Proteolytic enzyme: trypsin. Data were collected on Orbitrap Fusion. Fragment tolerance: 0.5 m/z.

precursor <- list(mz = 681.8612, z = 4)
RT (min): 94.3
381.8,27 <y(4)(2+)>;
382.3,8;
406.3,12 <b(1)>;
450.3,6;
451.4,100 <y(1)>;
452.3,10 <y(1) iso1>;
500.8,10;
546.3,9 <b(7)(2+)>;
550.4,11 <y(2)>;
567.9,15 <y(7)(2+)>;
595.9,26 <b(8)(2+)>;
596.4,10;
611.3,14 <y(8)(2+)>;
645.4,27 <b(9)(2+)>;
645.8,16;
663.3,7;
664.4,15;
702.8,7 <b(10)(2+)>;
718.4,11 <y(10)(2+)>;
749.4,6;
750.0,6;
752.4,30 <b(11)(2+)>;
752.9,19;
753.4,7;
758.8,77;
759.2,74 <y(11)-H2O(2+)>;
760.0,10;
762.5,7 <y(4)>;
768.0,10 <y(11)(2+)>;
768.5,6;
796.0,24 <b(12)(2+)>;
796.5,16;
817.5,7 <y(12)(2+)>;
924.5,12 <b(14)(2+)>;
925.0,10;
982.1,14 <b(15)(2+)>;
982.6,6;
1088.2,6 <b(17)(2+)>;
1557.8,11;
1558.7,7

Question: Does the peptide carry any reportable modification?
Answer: Affirmative: a TMTpro tag on the N-terminus, carbamidomethylation on C6 and a TMTpro tag on K19.

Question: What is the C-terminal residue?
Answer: That is lysine (K).

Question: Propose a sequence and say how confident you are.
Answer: [TMTpro]-TPEVTC[Carbamidomethyl]VVVDVSQEDPDVK[TMTpro] - confident, 99%

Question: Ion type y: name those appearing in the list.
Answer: y1, y2, y4, y7, y8, y10, y11 and y12.

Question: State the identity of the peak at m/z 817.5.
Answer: The peak at m/z 817.5 is y(12)(2+): the last 12 residues (VVDVSQEDPDVK), charge 2+.

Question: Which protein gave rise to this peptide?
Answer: IGHG1*03 (IGHG1, A0AA48P936), residues 141 to 159; the same sequence is also encoded elsewhere (other genes: 2).